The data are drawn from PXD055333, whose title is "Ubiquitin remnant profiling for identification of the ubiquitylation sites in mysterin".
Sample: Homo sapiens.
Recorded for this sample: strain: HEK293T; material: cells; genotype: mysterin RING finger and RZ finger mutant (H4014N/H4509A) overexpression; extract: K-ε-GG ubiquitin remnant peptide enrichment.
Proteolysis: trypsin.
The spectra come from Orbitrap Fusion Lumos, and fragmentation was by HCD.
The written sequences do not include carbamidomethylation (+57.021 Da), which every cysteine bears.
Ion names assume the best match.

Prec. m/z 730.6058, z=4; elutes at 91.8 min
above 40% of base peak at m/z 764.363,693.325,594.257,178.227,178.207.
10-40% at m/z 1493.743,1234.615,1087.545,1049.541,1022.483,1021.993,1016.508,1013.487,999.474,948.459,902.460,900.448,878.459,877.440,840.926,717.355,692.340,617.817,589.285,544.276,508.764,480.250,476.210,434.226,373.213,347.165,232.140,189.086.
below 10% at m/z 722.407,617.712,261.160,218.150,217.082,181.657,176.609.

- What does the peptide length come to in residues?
  It has 25 residues.

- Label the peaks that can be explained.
  - 218.150: y2 +AK
- 434.226: y4 +SE
- 594.257: y5 +C
- 693.325: y6 +V
- 347.165: y6^2+
- 764.363: y7 +A
- 877.440: y8 +L
- 217.082: b2 +DT
- 692.340: b6
- 902.460: b8 +PL
- 1049.541: b9 +F
- 1493.743: b12 +K(gg)AM
- 948.459: b16^2+
- 1021.993: b17^2+ +F
- 1013.487: b17-NH3^2+
- 1234.615: b21-H2O^2+
- 189.086: a2
- 261.160: internal-LF

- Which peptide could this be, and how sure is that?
    DTYGVRPLFK(gg)AMTEDGFLAVCSEAK (confidence 0.99)

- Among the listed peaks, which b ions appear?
  b2, b6, b8, b9, b12, b16 and b17.